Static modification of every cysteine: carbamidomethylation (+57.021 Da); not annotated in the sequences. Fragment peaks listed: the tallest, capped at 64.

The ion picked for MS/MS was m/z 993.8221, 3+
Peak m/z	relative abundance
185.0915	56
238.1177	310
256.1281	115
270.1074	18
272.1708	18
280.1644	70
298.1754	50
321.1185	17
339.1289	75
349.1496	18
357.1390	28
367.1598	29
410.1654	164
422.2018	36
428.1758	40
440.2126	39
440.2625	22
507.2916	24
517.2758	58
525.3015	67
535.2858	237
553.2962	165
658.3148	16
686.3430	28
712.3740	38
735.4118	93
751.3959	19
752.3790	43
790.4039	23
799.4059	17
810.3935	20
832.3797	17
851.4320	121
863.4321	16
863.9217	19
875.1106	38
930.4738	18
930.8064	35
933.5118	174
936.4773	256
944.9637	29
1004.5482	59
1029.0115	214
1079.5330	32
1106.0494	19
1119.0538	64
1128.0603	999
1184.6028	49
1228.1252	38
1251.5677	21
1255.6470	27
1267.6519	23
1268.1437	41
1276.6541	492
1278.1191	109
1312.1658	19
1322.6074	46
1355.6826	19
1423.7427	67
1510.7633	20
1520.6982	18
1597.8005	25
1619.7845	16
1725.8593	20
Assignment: (+43.01)-EPSAPSIPTPAYQSSPAGGHAPTPPTPAPR (99%)
Modified residues: carbamylation on the N-terminus
Molecular formula: C131H199N37O43
Calculated monoisotopic mass: 2978.4522 Da
Explained intensity: 79%
Bond coverage: 20 of 29
Protein: Programmed cell death 6-interacting protein (PDCD6IP, Q8WUM4)
Species: Homo sapiens
Observed mass: 2978.444 Da
Order not fixed by the main ion series: P10-A11, P16-A17, G18-H20, P22-T23, P24-T26, P27-A28, P29-R30
Fragment ions: 185.0915 int PS | 238.1177 int PSA-H2O | 256.1281 int PSA | 270.1074 b2 | 272.1708 y2 | 280.1644 int PSI-H2O | 298.1754 int PSI | 339.1289 b3-H2O | 357.1390 b3 | 410.1654 b4-H2O | 428.1758 b4 | 440.2126 int PSAPS | 440.2625 y4 | 553.2962 int PSAPSI | 658.3148 int PTPAYQ | 712.3740 y15++ | 735.4118 y7 | 790.4039 y17-H2O++ | 799.4059 y17++ | 863.4321 y18++ | 875.1106 y27+++ | 933.5118 y9 | 936.4773 y29+++ | 944.9637 y19++ | 1004.5482 y10 | 1029.0115 y21++ | 1079.5330 y22++ | 1119.0538 y23-H2O++ | 1128.0603 y23++ | 1184.6028 y24++ | 1228.1252 y25++ | 1255.6470 y13 | 1276.6541 y26++ | 1312.1658 y27++ | 1355.6826 y28++ | 1423.7427 y15 | 1510.7633 y16 | 1597.8005 y17 | 1725.8593 y18

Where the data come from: The sample analysed here came from Homo sapiens. Experimental condition: strain: BT-474; material: cultured breast cancer cells; extract: full proteome, hydrophilic strong anion exchange fractionation; fraction: 4. Proteins were proteolysed with trypsin. The method of fragmentation was HCD.